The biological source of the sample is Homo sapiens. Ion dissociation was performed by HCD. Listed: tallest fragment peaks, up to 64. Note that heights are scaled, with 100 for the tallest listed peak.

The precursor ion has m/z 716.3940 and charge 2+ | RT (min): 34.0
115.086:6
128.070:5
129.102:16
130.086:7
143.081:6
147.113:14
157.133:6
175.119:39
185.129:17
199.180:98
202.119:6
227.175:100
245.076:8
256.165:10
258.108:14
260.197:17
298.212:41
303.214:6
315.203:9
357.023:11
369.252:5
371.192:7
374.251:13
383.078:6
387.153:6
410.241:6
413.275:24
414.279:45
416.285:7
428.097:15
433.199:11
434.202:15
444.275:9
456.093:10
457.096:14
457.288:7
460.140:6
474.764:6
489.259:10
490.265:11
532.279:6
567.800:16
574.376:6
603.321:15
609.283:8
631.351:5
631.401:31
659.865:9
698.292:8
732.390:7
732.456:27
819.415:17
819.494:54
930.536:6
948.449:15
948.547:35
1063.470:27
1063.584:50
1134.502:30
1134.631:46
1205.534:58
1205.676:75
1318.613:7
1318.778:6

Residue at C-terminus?
Arginine, i.e. R.

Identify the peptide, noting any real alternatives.
#1 ILAADESTGSIAKR | 0.99

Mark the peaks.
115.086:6 ?
128.070:5 ?
129.102:16 ?
130.086:7 ?
143.081:6 ?
147.113:14 ?
157.133:6 ?
175.119:39 y1
185.129:17 ?
199.180:98 a2
202.119:6 ?
227.175:100 b2
245.076:8 ?
256.165:10 int. LAA
258.108:14 int. AAD
260.197:17 ?
298.212:41 b3
303.214:6 y2
315.203:9 ?
357.023:11 ?
369.252:5 b4
371.192:7 int. LAAD
374.251:13 y3
383.078:6 ?
387.153:6 int. AADE
410.241:6 y8^2+
413.275:24 ?
414.279:45 ?
416.285:7 ?
428.097:15 ?
433.199:11 ?
434.202:15 ?
444.275:9 ?
456.093:10 ?
457.096:14 ?
457.288:7 ?
460.140:6 ?
474.764:6 y9^2+
489.259:10 ?
490.265:11 ?
532.279:6 y10^2+
567.800:16 y11^2+
574.376:6 y5
603.321:15 y12^2+
609.283:8 ?
631.351:5 ?
631.401:31 y6
659.865:9 y13^2+
698.292:8 ?
732.390:7 ?
732.456:27 y7
819.415:17 ?
819.494:54 ?
930.536:6 ?
948.449:15 ?
948.547:35 ?
1063.470:27 ?
1063.584:50 ?
1134.502:30 ?
1134.631:46 ?
1205.534:58 ?
1205.676:75 ?
1318.613:7 ?
1318.778:6 ?